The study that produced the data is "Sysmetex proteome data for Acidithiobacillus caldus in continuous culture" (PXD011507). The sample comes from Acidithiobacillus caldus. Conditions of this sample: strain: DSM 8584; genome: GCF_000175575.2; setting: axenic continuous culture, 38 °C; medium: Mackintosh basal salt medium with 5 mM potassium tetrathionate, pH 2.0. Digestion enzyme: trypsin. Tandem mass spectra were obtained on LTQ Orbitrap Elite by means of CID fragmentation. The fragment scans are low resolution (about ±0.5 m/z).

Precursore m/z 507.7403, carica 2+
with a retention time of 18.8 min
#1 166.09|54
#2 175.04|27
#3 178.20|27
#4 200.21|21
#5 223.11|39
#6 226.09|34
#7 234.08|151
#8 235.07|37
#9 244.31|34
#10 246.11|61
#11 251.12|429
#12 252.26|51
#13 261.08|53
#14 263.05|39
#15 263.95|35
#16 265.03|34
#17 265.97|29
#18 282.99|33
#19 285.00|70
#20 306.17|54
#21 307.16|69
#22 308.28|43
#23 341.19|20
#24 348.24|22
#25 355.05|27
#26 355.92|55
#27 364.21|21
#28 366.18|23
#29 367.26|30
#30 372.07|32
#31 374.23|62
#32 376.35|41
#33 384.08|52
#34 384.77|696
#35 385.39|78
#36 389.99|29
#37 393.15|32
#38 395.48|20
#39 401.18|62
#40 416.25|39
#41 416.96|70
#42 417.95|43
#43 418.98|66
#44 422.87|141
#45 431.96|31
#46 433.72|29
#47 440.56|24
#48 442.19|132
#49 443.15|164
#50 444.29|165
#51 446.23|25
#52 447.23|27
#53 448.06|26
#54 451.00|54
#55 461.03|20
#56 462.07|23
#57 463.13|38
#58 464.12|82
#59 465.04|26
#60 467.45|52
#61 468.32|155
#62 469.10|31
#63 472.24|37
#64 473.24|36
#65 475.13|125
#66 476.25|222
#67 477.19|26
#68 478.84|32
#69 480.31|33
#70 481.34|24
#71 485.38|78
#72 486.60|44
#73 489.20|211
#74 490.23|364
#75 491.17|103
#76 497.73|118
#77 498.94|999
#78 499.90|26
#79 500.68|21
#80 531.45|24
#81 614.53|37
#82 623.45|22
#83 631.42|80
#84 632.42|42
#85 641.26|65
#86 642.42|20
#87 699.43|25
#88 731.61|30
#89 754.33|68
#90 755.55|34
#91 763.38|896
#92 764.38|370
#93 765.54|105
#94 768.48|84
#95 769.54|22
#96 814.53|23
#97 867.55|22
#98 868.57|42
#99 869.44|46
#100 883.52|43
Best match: MDHQELNK (confidence 99%)
Molecular formula: C41H67N13O15S; Calculated mass: 1013.4600 Da; Matched intensity: 28%; Cleavages seen: 5 of 7; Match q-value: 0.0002; Protein match: Uncharacterized protein (BAE27_01000, A0A1E7YRZ1); Protein's organism: Acidithiobacillus caldus; Observed mass: 1013.466 Da; Order taken from the database: Q4-E5, N7-K8
Fragment matches:
  261.08 y2 +NK
  374.23 y3 +L
  631.42 y5 +QE
  768.48 y6 +H
  384.77 y6++
  883.52 y7 +D
  442.19 y7++
  384.08 b3 +MDH
  641.26 b5 +QE
  754.33 b6 +L
  366.18 b3-H2O
  498.94 parent-H2O++
  632.42 y5 M+1
  642.42 b5 M+1
  769.54 y6 M+1